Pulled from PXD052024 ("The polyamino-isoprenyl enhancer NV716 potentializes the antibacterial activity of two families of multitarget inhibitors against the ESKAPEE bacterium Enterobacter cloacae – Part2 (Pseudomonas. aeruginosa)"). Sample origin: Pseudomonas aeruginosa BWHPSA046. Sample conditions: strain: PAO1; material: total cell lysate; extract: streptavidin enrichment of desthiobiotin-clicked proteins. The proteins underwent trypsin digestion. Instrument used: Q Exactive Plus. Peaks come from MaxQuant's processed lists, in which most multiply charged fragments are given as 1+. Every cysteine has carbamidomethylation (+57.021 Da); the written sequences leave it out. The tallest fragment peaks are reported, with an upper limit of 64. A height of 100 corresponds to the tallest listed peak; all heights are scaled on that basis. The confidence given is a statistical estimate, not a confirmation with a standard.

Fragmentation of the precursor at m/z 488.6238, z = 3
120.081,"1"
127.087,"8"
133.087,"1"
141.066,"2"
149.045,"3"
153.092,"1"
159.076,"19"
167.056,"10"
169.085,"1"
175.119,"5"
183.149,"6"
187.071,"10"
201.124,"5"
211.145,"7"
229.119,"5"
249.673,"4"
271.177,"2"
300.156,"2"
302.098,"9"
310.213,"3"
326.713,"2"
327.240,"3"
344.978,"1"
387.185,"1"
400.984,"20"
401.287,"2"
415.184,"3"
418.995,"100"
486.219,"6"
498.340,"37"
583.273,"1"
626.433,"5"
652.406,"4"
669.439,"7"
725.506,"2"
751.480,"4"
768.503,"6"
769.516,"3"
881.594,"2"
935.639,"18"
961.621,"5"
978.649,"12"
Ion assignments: 175.119 y1+, 401.287 y3+, 498.340 y4+, 249.673 y4++, 669.439 y5+, 768.503 y6+, 881.594 y7+, 978.649 y8+, 187.071 b2+, 302.098 b3+, 415.184 b4+, 486.219 b5+, 583.273 b6+, 271.177 y2-NH3+, 326.713 y5-NH3++, 751.480 y6-NH3+, 961.621 y8-NH3+, 159.076 a2+, 387.185 a4+, 300.156 int(ADL), 310.213 int(PLV)
Putative peptide: DADLAPLVK[+43.0058]PLLR
Confidence: 90%
Modified residues: carbamylation on K9
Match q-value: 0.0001
Source protein: UDP-N-acetylmuramate--L-alanine ligase (murC, Q9HW02)
Location: 434-446
Organism: Pseudomonas aeruginosa